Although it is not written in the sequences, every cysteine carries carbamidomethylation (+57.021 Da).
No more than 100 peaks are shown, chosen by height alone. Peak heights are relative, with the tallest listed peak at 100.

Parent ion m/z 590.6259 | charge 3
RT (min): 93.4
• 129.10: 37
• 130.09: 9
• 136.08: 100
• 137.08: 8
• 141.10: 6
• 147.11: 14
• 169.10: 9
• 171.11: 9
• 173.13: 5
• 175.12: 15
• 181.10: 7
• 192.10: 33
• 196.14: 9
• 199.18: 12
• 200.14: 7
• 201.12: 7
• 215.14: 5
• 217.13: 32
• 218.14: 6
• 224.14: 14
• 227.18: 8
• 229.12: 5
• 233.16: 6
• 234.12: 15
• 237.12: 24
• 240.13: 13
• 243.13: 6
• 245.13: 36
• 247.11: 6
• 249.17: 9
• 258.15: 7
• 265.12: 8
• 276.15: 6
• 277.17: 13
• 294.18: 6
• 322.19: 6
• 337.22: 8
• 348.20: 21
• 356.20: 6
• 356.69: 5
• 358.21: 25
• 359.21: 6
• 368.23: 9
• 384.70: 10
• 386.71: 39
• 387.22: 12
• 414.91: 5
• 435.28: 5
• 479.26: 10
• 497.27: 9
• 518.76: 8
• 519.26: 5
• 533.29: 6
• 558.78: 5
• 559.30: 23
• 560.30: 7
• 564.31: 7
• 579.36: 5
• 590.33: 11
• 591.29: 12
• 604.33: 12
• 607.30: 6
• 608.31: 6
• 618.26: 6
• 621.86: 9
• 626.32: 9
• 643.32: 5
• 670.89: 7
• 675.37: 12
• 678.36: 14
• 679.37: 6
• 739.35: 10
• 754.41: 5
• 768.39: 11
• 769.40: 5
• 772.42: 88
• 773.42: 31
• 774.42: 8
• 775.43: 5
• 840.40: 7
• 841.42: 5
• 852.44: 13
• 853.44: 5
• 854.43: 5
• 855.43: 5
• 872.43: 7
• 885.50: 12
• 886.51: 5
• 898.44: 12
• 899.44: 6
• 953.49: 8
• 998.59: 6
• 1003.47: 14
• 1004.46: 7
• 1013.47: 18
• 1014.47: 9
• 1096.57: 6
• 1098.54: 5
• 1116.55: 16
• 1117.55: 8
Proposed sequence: [+26.0157]-IHAPNPTDGYNEIFR
Match probability: 85%
Calculated mass: 1768.8533 Da
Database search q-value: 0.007
Source protein: Uncharacterized protein (NEMVEDRAFT_v1g243058, A7S5T2)
Position in protein: 182-196
Protein's organism: Nematostella vectensis
Observed mass: 1768.856 Da
Residues the ladder does not order: I1-H2, P4-N5, P6-T7, E12-I13
Assigned peaks:
136.08 → immonium Y
137.08 → immonium Y M+1
175.12 → y1
249.17 → a2
277.17 → b2
322.19 → y2
348.20 → b3
559.30 → b5
560.30 → b5 M+1
564.31 → y4
678.36 → y5
841.42 → y6
872.43 → b8
898.44 → y7
899.44 → y7 M+1
1013.47 → y8
1014.47 → y8 M+1

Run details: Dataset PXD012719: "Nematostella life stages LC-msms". Sample: Nematostella vectensis. The enzyme used for digestion was trypsin. Fragment spectra were generated by HCD and measured on Q Exactive.